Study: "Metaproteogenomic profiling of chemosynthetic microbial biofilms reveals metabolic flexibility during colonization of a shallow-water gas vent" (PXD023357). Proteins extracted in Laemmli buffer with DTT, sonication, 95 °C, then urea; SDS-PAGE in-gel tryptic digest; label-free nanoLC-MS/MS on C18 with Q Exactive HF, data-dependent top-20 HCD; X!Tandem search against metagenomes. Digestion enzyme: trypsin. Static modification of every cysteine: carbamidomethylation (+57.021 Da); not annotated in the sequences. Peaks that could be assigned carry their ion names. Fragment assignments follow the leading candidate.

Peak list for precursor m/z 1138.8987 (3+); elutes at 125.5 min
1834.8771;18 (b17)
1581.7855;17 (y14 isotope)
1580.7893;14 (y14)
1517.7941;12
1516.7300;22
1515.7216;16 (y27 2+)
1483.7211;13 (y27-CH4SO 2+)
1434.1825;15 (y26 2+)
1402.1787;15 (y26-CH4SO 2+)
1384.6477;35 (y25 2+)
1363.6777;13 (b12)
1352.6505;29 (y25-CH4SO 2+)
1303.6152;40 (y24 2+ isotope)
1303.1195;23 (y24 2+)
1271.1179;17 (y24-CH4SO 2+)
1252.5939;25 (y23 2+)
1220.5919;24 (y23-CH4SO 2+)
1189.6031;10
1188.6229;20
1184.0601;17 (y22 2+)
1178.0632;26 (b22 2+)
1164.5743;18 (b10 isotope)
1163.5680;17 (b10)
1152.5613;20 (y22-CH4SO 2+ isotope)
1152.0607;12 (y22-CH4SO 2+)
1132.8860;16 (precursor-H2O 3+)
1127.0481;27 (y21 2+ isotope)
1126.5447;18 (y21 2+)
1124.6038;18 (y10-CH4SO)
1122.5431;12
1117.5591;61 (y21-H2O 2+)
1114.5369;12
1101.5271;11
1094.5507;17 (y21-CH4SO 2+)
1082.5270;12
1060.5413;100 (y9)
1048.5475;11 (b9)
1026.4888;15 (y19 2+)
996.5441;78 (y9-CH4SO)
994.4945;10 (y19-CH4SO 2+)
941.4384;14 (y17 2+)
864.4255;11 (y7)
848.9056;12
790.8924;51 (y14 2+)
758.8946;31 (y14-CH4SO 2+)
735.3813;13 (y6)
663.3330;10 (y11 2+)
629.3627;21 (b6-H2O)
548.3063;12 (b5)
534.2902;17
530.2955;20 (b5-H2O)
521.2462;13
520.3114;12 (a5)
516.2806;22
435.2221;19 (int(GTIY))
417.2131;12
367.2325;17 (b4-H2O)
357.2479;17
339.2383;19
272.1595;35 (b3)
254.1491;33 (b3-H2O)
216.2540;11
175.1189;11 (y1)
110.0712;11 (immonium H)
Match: IGTIYVYTHDSIGLGEDGPTHQPVEQLATM[+15.9949]R, strong, 90%
Explained intensity: 83%